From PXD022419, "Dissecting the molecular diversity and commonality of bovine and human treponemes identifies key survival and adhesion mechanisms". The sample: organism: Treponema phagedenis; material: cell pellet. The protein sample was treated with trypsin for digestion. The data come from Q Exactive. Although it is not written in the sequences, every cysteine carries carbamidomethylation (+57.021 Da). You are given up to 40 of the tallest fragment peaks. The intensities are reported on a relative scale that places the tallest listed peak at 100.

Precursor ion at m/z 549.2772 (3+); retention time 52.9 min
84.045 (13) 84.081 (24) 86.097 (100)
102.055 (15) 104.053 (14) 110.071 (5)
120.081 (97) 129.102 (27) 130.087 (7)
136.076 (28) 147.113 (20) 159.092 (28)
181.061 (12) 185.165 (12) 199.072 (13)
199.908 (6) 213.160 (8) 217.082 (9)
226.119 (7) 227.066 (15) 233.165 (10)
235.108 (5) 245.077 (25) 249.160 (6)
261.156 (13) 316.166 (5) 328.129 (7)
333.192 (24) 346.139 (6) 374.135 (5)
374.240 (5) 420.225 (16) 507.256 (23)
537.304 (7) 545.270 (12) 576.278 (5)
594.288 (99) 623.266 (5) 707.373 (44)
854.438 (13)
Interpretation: YSKDEIMELYLNK (fairly high, 90%)
Chemical formula: C74H116N16O24S; Bonds covered: 5 of 12; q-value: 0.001; Observed mass: 1644.810 Da
Identified fragments:
84.045 (13)[imm(E-H2O)] 84.081 (24)[imm(K-NH3)] 86.097 (100)[imm(L/I)]
102.055 (15)[imm(E)] 104.053 (14)[imm(M)] 110.071 (5)[?]
120.081 (97)[?] 129.102 (27)[y1-H2O] 130.087 (7)[y1-NH3]
136.076 (28)[imm(Y)] 147.113 (20)[y1] 159.092 (28)[?]
181.061 (12)[?] 185.165 (12)[?] 199.072 (13)[?]
199.908 (6)[?] 213.160 (8)[?] 217.082 (9)[?]
226.119 (7)[?] 227.066 (15)[?] 233.165 (10)[?]
235.108 (5)[?] 245.077 (25)[?] 249.160 (6)[?]
261.156 (13)[y2] 316.166 (5)[?] 328.129 (7)[?]
333.192 (24)[?] 346.139 (6)[?] 374.135 (5)[?]
374.240 (5)[y3] 420.225 (16)[?] 507.256 (23)[?]
537.304 (7)[y4] 545.270 (12)[?] 576.278 (5)[?]
594.288 (99)[?] 623.266 (5)[b5] 707.373 (44)[?]
854.438 (13)[?]
Probable co-eluting peptide: EDFLSSSWK (2+, m/z 549.76): b2 245.08, y2 333.19, y3 420.23, y4 507.26, y5 594.29, y6 707.37, y7 854.44